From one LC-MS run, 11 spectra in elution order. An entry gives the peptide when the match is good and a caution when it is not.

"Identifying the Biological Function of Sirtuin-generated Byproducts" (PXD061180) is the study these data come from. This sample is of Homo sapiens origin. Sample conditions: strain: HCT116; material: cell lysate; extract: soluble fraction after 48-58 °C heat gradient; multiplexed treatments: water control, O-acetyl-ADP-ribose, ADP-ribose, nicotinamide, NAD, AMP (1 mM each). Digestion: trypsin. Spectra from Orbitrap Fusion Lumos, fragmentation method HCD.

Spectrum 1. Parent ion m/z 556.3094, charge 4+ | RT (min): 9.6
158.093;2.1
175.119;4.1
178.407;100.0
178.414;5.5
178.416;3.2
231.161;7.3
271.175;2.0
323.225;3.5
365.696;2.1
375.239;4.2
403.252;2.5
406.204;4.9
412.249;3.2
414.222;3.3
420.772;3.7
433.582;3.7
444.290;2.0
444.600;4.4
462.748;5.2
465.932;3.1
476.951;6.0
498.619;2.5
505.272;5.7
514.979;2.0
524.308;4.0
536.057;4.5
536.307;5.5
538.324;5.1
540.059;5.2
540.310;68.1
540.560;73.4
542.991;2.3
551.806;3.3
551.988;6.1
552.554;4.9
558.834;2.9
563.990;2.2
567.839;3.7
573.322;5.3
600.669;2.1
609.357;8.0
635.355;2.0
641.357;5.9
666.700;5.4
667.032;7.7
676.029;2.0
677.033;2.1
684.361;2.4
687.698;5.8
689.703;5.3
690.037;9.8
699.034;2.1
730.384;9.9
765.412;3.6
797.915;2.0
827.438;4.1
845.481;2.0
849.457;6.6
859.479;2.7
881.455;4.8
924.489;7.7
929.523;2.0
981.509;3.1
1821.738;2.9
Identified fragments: 175.119 y1 +R, 406.204 y4 +SGS, 505.272 y5 +V, 730.384 y7 +PQ, 365.696 y7²⁺, 827.438 y8 +P, 414.222 y8²⁺, 924.489 y9 +P, 462.748 y9²⁺, 881.455 y17²⁺, 231.161 b1²⁺ +(tmtpro)-R, 433.582 b9³⁺, 465.932 b10³⁺ +P, 859.479 b13²⁺ +PPQ, 573.322 b13³⁺, 635.355 b15³⁺ +VS, 158.093 y1-NH3, 849.457 y17-CH4SO²⁺, 271.175 b2-NH3²⁺, 567.839 b8-NH3²⁺, 641.357 b9-NH3²⁺, 540.310 prec-CH4SO⁴⁺, 551.806 prec-H2O⁴⁺, 540.560 prec-CH4SO⁴⁺ 13C
Match: (tmtpro)-RPAPARPTM(ox)PPPQVSGSR
Assignment confidence: 90%
Close rivals: none close
Modified residues: a TMTpro tag on the N-terminus and oxidation on M9 | Bonds covered: 8 of 17 | Order not fixed by the main ion series: P2-M9, P12-Q13, G16-S17

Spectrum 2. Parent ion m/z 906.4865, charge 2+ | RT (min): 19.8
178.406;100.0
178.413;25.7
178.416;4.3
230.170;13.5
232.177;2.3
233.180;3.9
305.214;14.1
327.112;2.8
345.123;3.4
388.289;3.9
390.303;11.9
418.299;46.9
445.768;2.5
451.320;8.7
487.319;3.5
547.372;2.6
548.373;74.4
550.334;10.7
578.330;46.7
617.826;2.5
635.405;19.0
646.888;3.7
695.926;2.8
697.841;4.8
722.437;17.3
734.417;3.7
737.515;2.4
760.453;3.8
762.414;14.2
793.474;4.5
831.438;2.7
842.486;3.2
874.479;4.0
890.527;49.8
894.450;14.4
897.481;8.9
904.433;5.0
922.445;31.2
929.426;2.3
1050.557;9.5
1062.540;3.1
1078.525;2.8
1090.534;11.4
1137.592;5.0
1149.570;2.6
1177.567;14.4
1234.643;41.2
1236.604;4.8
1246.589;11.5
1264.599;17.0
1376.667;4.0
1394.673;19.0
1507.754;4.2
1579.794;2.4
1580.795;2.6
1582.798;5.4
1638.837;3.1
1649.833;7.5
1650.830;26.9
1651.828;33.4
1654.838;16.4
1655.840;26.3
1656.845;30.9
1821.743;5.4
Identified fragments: 451.320 y1 +K(tmtpro), 548.373 y2 +P, 635.405 y3 +S, 722.437 y4 +S, 793.474 y5 +A, 890.527 y6 +P, 445.768 y6²⁺, 1050.557 y7 +C(cam), 1137.592 y8 +S, 1234.643 y9 +P, 617.826 y9²⁺, 1394.673 y10 +C(cam), 697.841 y10²⁺, 418.299 b1 +(tmtpro)-L, 578.330 b2 +C(cam), 762.414 b4 +PS, 922.445 b5 +C(cam), 1090.534 b7 +PA, 1177.567 b8 +S, 1264.599 b9 +S, 1376.667 y10-H2O, 904.433 b5-H2O, 1246.589 b9-H2O, 390.303 a1, 550.334 a2, 734.417 a4, 894.450 a5, 1062.540 a7, 1149.570 a8, 1236.604 a9, 897.481 prec-H2O²⁺, 327.112 int. C(cam)PS-H2O, 345.123 int. C(cam)PS, 305.214 intact tag
Match: (tmtpro)-LC(cam)PSC(cam)PASSPK(tmtpro)
Assignment confidence: 99%
Close rivals: none close
Modified residues: a TMTpro tag on the N-terminus, carbamidomethylation on C2, carbamidomethylation on C5 and a TMTpro tag on K11 | Bonds covered: 10 of 10 | Order not fixed by the main ion series: none

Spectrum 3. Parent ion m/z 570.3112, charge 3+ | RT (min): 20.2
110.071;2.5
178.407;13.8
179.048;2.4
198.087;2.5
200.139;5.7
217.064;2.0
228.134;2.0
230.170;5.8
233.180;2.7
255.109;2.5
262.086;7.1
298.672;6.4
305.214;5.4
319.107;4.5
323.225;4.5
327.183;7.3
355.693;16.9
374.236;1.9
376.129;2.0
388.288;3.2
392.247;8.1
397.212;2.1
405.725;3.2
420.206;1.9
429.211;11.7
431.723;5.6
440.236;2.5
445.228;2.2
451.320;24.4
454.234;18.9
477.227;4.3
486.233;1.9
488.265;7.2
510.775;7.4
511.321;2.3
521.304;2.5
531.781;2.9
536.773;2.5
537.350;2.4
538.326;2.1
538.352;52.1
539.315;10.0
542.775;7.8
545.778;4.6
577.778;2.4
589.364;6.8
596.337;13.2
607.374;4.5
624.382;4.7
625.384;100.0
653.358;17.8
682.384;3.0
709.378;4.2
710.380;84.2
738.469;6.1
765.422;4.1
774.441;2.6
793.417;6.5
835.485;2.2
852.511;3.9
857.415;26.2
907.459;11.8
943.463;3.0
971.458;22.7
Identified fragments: 451.320 y1 +K(tmtpro), 538.352 y2 +S, 625.384 y3 +S, 738.469 y4 +L, 852.511 y5 +N, 392.247 b1 +(tmtpro)-S, 539.315 b2 +F, 596.337 b3 +G, 653.358 b4 +G, 710.380 b5 +G, 857.415 b6 +M(ox), 971.458 b7 +N, 607.374 y3-H2O, 835.485 y5-NH3, 521.304 b2-H2O, 793.417 b6-CH4SO, 907.459 b7-CH4SO, 511.321 a2, 682.384 a5, 943.463 a7, 200.139 int. NL-CO, 228.134 int. NL, 262.086 int. M(ox)N, 319.107 int. GM(ox)N, 376.129 int. GGM(ox)N, 305.214 intact tag
Match: (tmtpro)-SFGGGM(ox)NLSSK(tmtpro)
Assignment confidence: 99%
Close rivals: none close
Modified residues: a TMTpro tag on the N-terminus, oxidation on M6 and a TMTpro tag on K11 | Bonds covered: 10 of 10 | Order not fixed by the main ion series: none

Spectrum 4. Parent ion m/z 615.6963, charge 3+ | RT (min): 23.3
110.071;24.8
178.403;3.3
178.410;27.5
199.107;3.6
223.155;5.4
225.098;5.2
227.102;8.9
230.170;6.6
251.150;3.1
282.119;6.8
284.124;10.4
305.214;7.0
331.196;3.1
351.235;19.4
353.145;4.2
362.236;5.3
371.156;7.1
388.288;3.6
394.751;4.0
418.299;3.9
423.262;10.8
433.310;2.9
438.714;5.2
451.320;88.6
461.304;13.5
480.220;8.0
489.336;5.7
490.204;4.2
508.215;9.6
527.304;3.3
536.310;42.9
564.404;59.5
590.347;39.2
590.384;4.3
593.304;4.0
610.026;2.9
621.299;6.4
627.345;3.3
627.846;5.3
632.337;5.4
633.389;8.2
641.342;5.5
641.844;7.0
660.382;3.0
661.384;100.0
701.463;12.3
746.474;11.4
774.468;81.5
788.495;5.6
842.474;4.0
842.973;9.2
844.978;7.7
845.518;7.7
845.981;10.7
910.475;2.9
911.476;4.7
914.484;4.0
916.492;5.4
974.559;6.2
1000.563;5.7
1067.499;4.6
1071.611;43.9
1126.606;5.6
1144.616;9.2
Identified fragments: 451.320 y1 +K(tmtpro), 564.404 y2 +I, 701.463 y3 +H, 351.235 y3²⁺, 788.495 y4 +S, 394.751 y4²⁺, 845.518 y5 +G, 423.262 y5²⁺, 974.559 y6 +E, 1071.611 y7 +P, 536.310 y7²⁺, 362.236 b1 +(tmtpro)-G, 461.304 b2 +V, 590.347 b3 +E, 661.384 b4 +A, 774.468 b5 +I, 1000.563 b7 +PE, 1144.616 b9 +GS, 641.342 b10²⁺ +H, 527.304 y7-H2O²⁺, 1126.606 b9-H2O, 632.337 b10-H2O²⁺, 433.310 a2, 633.389 a4, 746.474 a5, 610.026 prec-NH3³⁺, 199.107 int. PE-CO, 223.155 int. HI-CO, 225.098 int. SH, 227.102 int. PE, 251.150 int. HI, 282.119 int. GSH, 284.124 int. PEG, 371.156 int. PEGS, 508.215 int. PEGSH, 621.299 int. PEGSHI, 110.071 imm. H, 305.214 intact tag, 641.844 b10²⁺ 13C
Match: (tmtpro)-GVEAIPEGSHIK(tmtpro)
Assignment confidence: 99%
Close rivals: none close
Modified residues: a TMTpro tag on the N-terminus and a TMTpro tag on K12 | Bonds covered: 11 of 11 | Order not fixed by the main ion series: none

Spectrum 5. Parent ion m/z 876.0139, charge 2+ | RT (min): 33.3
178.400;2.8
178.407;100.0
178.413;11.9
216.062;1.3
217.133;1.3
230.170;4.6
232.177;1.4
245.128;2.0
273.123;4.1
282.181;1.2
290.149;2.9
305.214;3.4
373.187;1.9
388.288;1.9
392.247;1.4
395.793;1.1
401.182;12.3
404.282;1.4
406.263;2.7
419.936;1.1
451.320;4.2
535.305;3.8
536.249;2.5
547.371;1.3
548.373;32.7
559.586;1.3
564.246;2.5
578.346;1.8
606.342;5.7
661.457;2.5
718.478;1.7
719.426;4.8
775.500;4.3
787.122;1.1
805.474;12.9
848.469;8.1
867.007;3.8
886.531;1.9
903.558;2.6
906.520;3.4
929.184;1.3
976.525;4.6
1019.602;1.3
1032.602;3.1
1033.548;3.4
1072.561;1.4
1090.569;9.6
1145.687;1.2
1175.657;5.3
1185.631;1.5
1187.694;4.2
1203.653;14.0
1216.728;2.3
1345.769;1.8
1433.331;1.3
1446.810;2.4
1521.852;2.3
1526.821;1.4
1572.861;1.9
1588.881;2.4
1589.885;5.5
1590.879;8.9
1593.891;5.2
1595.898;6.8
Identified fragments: 451.320 y1 +K(tmtpro), 548.373 y2 +P, 661.457 y3 +L, 718.478 y4 +G, 775.500 y5 +G, 903.558 y6 +Q, 1032.602 y7 +E, 1145.687 y8 +L, 1216.728 y9 +A, 1345.769 y10 +E, 406.263 b1 +(tmtpro)-T, 535.305 b2 +E, 606.342 b3 +A, 719.426 b4 +L, 848.469 b5 +E, 976.525 b6 +Q, 1033.548 b7 +G, 1090.569 b8 +G, 1203.653 b9 +L, 886.531 y6-NH3, 1072.561 b8-H2O, 578.346 a3, 1175.657 a9, 867.007 prec-H2O²⁺, 305.214 intact tag
Match: (tmtpro)-TEALEQGGLPK(tmtpro)
Assignment confidence: 99%
Close rivals: none close
Modified residues: a TMTpro tag on the N-terminus and a TMTpro tag on K11 | Bonds covered: 10 of 10 | Order not fixed by the main ion series: none

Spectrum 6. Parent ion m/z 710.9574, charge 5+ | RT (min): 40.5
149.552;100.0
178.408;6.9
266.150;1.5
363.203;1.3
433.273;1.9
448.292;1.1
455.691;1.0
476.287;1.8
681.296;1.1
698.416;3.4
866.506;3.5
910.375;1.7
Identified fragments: 910.375 y7, 455.691 y7²⁺, 681.296 y11²⁺, 433.273 b2 +(tmtpro)-AG, 698.416 b5 +PPA, 866.506 b7 +PA
Match: (tmtpro)-AGPPAPAPPAPIPPPAPSQSSPPEQPQSM(ox)EM(ox)R
Assignment confidence: 60%
Close rivals: none close

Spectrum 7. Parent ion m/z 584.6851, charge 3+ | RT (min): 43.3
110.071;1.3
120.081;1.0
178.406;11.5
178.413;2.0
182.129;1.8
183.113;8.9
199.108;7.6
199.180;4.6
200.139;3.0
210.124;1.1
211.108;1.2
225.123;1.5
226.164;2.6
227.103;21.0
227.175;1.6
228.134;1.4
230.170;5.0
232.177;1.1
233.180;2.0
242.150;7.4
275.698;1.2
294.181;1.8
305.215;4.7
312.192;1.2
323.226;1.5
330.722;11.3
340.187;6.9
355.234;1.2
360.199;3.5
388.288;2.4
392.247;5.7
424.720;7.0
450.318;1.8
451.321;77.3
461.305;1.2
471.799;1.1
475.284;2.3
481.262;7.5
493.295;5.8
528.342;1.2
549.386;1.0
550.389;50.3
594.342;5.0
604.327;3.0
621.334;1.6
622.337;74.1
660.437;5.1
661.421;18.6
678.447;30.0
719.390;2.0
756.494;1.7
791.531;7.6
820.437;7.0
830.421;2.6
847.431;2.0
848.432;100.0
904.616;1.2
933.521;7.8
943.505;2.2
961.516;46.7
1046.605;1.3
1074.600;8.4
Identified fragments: 451.321 y1 +K(tmtpro), 226.164 y1²⁺, 550.389 y2 +V, 275.698 y2²⁺, 678.447 y3 +Q, 791.531 y4 +I, 904.616 y5 +L, 392.247 b1 +(tmtpro)-S, 493.295 b2 +T, 622.337 b3 +E, 719.390 b4 +P, 848.432 b5 +E, 961.516 b6 +L, 1074.600 b7 +I, 660.437 y3-H2O, 661.421 y3-NH3, 475.284 b2-H2O, 604.327 b3-H2O, 830.421 b5-H2O, 943.505 b6-H2O, 594.342 a3, 820.437 a5, 933.521 a6, 1046.605 a7, 199.108 int. EP-CO, 199.180 int. LI-CO, 200.139 int. QV-CO, 227.103 int. EP, 227.175 int. LI, 228.134 int. QV, 242.150 int. IQ, 340.187 int. PEL, 355.234 int. LIQ, 305.215 intact tag
Match: (tmtpro)-STEPELIQVK(tmtpro)
Assignment confidence: 99%
Close rivals: none close
Modified residues: a TMTpro tag on the N-terminus and a TMTpro tag on K10 | Bonds covered: 9 of 9 | Order not fixed by the main ion series: none

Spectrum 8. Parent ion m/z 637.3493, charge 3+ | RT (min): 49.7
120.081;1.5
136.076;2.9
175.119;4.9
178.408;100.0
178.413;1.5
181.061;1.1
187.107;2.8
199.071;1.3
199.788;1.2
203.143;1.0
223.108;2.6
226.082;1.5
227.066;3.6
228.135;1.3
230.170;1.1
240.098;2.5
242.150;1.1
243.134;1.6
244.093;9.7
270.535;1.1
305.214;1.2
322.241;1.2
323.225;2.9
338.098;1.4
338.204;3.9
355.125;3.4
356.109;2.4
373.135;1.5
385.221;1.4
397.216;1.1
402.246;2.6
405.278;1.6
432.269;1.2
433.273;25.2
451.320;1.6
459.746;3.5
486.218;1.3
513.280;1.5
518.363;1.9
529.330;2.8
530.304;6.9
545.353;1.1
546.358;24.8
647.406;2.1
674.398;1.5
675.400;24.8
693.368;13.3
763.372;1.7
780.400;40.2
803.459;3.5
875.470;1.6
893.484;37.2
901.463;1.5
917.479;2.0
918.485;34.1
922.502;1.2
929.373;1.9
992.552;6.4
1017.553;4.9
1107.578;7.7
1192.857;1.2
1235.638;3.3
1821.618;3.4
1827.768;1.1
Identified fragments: 175.119 y1 +R, 402.246 y3 +NL, 530.304 y4 +Q, 693.368 y5 +Y, 780.400 y6 +S, 893.484 y7 +L, 992.552 y8 +V, 1107.578 y9 +D, 1235.638 y10 +Q, 433.273 b1 +(tmtpro)-Q, 546.358 b2 +L, 675.400 b3 +E, 803.459 b4 +Q, 918.485 b5 +D, 1017.553 b6 +V, 385.221 y3-NH3, 513.280 y4-NH3, 763.372 y6-NH3, 875.470 y7-H2O, 529.330 b2-NH3, 901.463 b5-NH3, 405.278 a1, 518.363 a2, 647.406 a3, 228.135 int. NL, 243.134 int. LE, 244.093 int. QD, 355.125 int. EQD-H2O, 373.135 int. EQD, 486.218 int. LEQD, 136.076 imm. Y, 305.214 intact tag
Match: (tmtpro)-QLEQDVLSYQNLR
Assignment confidence: 99%
Close rivals: none close
Modified residues: a TMTpro tag on the N-terminus | Bonds covered: 11 of 12 | Order not fixed by the main ion series: N11-L12

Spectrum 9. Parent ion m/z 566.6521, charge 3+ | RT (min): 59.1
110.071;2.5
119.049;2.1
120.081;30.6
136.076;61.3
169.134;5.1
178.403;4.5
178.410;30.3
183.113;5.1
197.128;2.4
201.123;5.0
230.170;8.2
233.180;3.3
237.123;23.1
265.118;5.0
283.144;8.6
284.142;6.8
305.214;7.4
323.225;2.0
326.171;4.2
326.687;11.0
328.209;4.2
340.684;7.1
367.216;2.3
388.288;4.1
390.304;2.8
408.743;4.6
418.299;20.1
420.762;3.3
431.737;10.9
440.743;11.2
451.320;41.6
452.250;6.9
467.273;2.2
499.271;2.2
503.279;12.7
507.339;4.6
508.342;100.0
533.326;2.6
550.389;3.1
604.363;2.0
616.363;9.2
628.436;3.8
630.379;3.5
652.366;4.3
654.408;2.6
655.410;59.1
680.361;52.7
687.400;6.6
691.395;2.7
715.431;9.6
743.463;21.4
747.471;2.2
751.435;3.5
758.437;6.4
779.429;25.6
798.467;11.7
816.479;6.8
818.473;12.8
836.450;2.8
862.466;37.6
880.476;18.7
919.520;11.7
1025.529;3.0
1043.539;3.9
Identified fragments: 451.320 y1 +K(tmtpro), 508.342 y2 +G, 655.410 y3 +F, 328.209 y3²⁺, 818.473 y4 +Y, 919.520 y5 +T, 452.250 b1 +(tmtpro)-M(ox), 680.361 b3 +DL, 779.429 b4 +V, 880.476 b5 +T, 1043.539 b6 +Y, 503.279 b2-CH4SO, 616.363 b3-CH4SO, 715.431 b4-CH4SO, 816.479 b5-CH4SO, 862.466 b5-H2O, 1025.529 b6-H2O, 652.366 a3, 751.435 a4, 183.113 int. VT-H2O, 201.123 int. VT, 237.123 int. TY-CO, 265.118 int. TY, 120.081 imm. F, 136.076 imm. Y, 305.214 intact tag
Match: (tmtpro)-M(ox)DLVTYFGK(tmtpro)
Assignment confidence: 99%
Close rivals: none close
Modified residues: a TMTpro tag on the N-terminus, oxidation on M1 and a TMTpro tag on K9 | Bonds covered: 7 of 8 | Order not fixed by the main ion series: D2-L3

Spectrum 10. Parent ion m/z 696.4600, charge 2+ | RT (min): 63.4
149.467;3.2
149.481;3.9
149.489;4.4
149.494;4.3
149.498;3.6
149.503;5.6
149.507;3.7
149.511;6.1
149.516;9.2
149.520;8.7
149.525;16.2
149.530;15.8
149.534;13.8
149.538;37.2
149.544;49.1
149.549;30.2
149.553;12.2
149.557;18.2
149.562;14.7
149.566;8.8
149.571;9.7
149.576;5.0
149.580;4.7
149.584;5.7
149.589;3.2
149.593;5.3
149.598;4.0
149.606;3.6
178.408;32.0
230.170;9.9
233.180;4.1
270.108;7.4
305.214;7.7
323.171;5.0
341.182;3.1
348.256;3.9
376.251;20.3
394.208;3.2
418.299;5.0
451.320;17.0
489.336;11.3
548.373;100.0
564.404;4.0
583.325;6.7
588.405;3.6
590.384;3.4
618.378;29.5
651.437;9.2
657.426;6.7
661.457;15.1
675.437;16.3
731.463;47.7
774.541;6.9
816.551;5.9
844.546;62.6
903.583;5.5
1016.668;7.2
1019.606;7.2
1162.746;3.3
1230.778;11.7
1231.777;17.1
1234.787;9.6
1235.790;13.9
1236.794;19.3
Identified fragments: 451.320 y1 +K(tmtpro), 548.373 y2 +P, 661.457 y3 +L, 774.541 y4 +L, 903.583 y5 +E, 1016.668 y6 +L, 376.251 b1 +(tmtpro)-A, 489.336 b2 +L, 618.378 b3 +E, 731.463 b4 +L, 844.546 b5 +L, 348.256 a1, 590.384 a3, 816.551 a5, 305.214 intact tag
Match: (tmtpro)-ALELLPK(tmtpro)
Assignment confidence: 99%
Close rivals: none close
Modified residues: a TMTpro tag on the N-terminus and a TMTpro tag on K7 | Bonds covered: 6 of 6 | Order not fixed by the main ion series: none

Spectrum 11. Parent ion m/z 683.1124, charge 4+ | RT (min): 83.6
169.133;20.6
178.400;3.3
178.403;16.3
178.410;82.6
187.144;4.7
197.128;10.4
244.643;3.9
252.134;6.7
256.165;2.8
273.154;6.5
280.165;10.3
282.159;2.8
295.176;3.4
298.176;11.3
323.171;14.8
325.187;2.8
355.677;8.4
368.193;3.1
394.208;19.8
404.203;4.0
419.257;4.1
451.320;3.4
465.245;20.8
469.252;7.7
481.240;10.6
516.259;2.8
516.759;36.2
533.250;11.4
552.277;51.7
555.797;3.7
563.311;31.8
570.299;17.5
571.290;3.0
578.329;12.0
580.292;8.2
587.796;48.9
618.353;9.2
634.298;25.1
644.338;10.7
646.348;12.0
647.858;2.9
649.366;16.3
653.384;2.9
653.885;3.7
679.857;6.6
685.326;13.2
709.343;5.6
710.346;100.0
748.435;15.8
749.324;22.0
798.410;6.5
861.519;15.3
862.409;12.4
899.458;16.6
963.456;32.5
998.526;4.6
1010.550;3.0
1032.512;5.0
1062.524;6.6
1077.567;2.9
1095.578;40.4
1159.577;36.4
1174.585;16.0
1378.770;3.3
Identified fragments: 533.250 y4, 634.298 y5 +T, 749.324 y6 +D, 862.409 y7 +L, 963.456 y8 +T, 1062.524 y9 +V, 1159.577 y10 +P, 580.292 y10²⁺, 1010.550 y20²⁺, 419.257 b1 +(tmtpro)-N, 563.311 b3 +SG, 710.346 b4 +M(ox), 1032.512 b8, 1174.585 b10 +AA, 469.252 y4-CH4SO, 570.299 y5-CH4SO, 685.326 y6-CH4SO, 798.410 y7-CH4SO, 899.458 y8-CH4SO, 998.526 y9-CH4SO, 1095.578 y10-CH4SO, 571.290 y10-H2O²⁺, 1378.770 y13-CH4SO, 646.348 b4-CH4SO, 252.134 int. PPG, 256.165 int. AAI, 280.165 int. PVT-H2O, 298.176 int. PVT, 323.171 int. PPGA, 368.193 int. PGAAA, 394.208 int. PPGAA, 465.245 int. PPGAAA
Match: (tmtpro)-NSGM(ox)PPGAAAIAVLPVTLDTPM(ox)NR
Assignment confidence: 99%
Close rivals: none close
Modified residues: a TMTpro tag on the N-terminus, oxidation on M4 and oxidation on M22 | Bonds covered: 12 of 23 | Order not fixed by the main ion series: S2-G3, P5-A8, I11-L14, P21-R24